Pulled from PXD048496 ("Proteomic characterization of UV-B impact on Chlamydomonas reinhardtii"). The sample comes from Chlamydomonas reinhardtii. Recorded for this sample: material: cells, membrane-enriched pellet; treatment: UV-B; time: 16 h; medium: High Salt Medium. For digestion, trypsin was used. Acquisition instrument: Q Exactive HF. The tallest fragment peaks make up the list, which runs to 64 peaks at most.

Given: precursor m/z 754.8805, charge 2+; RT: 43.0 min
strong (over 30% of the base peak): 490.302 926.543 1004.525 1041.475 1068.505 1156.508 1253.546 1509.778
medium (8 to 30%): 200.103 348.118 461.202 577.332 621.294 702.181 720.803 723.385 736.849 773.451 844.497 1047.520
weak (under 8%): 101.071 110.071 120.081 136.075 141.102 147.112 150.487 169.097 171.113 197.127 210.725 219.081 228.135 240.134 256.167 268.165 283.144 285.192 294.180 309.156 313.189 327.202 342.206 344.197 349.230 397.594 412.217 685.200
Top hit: GAALQC(+57.02)AM(+15.99)LSPVFK - firm
Elemental formula: C66H109N17O19S2
Mass error: -4.1 ppm
Intensity explained: 31%
Backbone bonds with an ion: 7 of 13
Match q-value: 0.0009
Protein's organism: Chlamydomonas reinhardtii
Precursor neutral mass: 1507.746 Da
Identified fragments: 101.071 a2; 120.081 imm(F); 147.112 y1; 200.103 b3; 285.192 a4; 294.180 y2; 313.189 b4; 490.302 y4; 577.332 y5; 773.451 y7-CH4SO; 1004.525 y9-CH4SO; 1068.505 y9